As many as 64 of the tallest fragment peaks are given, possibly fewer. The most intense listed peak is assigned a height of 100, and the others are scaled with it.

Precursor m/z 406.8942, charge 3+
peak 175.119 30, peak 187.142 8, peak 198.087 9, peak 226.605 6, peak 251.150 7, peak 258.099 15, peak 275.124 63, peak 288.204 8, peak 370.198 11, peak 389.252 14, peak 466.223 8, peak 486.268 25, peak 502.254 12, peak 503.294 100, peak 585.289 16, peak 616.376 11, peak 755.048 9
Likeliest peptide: HHLNTINTIR - very high, 99%
Modified residues: none; Elemental formula: C52H87N19O15; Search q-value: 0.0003; Observed mass: 1217.661 Da
Ions assigned: 175.119 -> y1, 251.150 -> internal HL, 275.124 -> b2, 288.204 -> y2, 370.198 -> b3-18, 389.252 -> y3, 486.268 -> y4-17, 502.254 -> b4, 503.294 -> y4, 585.289 -> b5-18, 616.376 -> y5

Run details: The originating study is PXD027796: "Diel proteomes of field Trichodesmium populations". Field populations of the nitrogen-fixing cyanobacterium Trichodesmium were sampled over a diel cycle in the subtropical Atlantic to follow day-night oscillations of the proteome. Colonies were collected in biological triplicate at several time points, and the study asks how photosynthesis and nitrogen fixation can occur together during the day. Conditions of this sample: organism: Trichodesmium; material: colonies of mixed morphology; setting: open ocean surface, subtropical Atlantic; extract: SDS protein extract, tryptic digest. Digestion protease: trypsin. Source instrument: Q Exactive HF.